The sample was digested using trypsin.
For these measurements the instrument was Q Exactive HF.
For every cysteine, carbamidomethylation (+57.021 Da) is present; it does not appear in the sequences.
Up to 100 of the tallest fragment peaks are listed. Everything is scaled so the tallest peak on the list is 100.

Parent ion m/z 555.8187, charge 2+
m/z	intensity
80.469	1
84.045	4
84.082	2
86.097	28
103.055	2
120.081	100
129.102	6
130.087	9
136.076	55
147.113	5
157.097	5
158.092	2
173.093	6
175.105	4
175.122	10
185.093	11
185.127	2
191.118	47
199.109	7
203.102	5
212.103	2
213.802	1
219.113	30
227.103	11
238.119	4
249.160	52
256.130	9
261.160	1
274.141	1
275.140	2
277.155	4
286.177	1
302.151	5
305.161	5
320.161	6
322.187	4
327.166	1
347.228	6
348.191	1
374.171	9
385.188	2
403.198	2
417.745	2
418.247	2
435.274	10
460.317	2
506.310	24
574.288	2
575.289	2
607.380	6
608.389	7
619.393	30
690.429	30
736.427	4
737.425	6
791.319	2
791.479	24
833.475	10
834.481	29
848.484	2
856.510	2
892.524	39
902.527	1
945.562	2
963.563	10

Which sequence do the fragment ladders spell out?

Converting the precursor at m/z 555.8187 (2+) to neutral mass gives 1109.623 Da.

Stepping through the y ions from the C-terminus, beginning from water plus a proton (19.018):
y1 175.122: +156.104 = R
y2 322.187: +147.065 = F
y3 435.274: +113.087 = L/I
y4 506.310: +71.036 = A
y5 619.393: +113.083 = L/I
y6 690.429: +71.036 = A
y7 791.479: +101.050 = T
y8 892.524: +101.045 = T
y9 963.563: +71.039 = A
MH+ exceeds the last y ion by 147.07, corresponding to F

b series | from N-terminus | start H+ (1.007):
b2 219.113: +218.106 = tentatively A + F, order unknown
b3 320.161: +101.048 = T

FATTALALFR is the matched peptide, and its calculated mass is 1109.623 Da. The ladders do not distinguish L from I.

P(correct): 0.99
Assigned peaks:
120.081: imm F
191.118: a(2)
892.524: y(8)
219.113: b(2)
619.393: y(5)
690.429: y(6)
86.097: imm L/I
506.310: y(4)
791.479: y(7)
185.093: int(TT-H2O)
175.122: y(1)
963.563: y(9)
435.274: y(3)
256.130: int(ATT-H2O)
173.093: int(AT)
320.161: b(3)
203.102: int(TT)
302.151: b(3)-H2O
305.161: y(2)-NH3
322.187: y(2)
403.198: b(4)-H2O
185.127: int(AL)
158.092: y(1)-NH3
418.247: y(3)-NH3
286.177: int(TAL)
261.160: int(LF)
274.141: int(ATT)
Looks chimeric with: YIPEFLSLK [z=2] - y(1) 147.113, b(2) 277.155, y(3) 347.228, y(5) 607.380, y(6) 736.427, y(7) 833.475